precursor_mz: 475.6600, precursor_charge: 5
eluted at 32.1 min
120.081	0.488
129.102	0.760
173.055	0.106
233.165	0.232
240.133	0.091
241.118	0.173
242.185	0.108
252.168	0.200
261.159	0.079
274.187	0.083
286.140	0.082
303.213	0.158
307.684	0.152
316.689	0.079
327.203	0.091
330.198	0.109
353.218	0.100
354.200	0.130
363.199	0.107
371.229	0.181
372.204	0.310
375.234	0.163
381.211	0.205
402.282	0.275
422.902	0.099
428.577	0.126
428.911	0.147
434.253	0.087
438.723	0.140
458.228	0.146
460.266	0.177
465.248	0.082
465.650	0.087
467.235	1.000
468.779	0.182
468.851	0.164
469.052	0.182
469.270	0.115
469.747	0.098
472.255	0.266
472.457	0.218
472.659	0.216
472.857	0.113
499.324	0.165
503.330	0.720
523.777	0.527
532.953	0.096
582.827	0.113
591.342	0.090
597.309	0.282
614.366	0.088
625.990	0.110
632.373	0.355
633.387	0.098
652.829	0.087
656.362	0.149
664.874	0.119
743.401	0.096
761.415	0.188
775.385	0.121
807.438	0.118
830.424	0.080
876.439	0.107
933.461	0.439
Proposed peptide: KELKPTKPMQFLGDEETVRK
Assignment confidence: high
Could also be: none
Modified residues: none; Formula: C105H176N28O32S; Error: -3.8 ppm; Backbone bonds with an ion: 13 of 19; Species: Homo sapiens; Order taken from the database: K1-L3, P5-K7, P8-Q10
Ions assigned: 467.235 = y(8)(2+) | 129.102 = y(1)-H2O | 503.330 = y(4) | 523.777 = y(9)(2+) | 120.081 = imm. F | 933.461 = y(8) | 632.373 = y(5) | 372.204 = y(6)-H2O(2+) | 597.309 = y(10)(2+) | 402.282 = y(3) | 472.255 = p-NH3(5+) | 233.165 = internal FL-CO | 472.457 = p-NH3(5+) isotope | 472.659 = p-NH3(5+) 2nd isotope | 381.211 = y(6)(2+) | 252.168 = y(4)(2+) | 761.415 = y(6) | 371.229 = b(3) | 241.118 = b(2)-NH3 | 499.324 = b(4) | 303.213 = y(2) | 307.684 = y(5)-H2O(2+) | 656.362 = b(11)-NH3(2+) | 458.228 = y(8)-H2O(2+) | 438.723 = y(7)(2+) | 354.200 = b(3)-NH3 | 775.385 = y(13)(2+) | 664.874 = b(11)(2+) | 807.438 = b(14)(2+) | 472.857 = p-NH3(5+) 3rd isotope | 582.827 = b(10)-NH3(2+) | 625.990 = y(16)(3+) | 242.185 = internal LK | 876.439 = y(7) | 173.055 = internal GD | 353.218 = b(3)-H2O | 743.401 = b(19)(3+) | 327.203 = internal KPT | 240.133 = b(2)-H2O | 591.342 = b(10)(2+) | 614.366 = y(5)-H2O | 652.829 = y(11)-NH3(2+) | 286.140 = internal LGD | 830.424 = y(14)-H2O(2+) | 261.159 = internal FL | 316.689 = y(5)(2+)

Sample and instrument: The sample was taken from Homo sapiens. For these spectra the fragmentation method was HCD.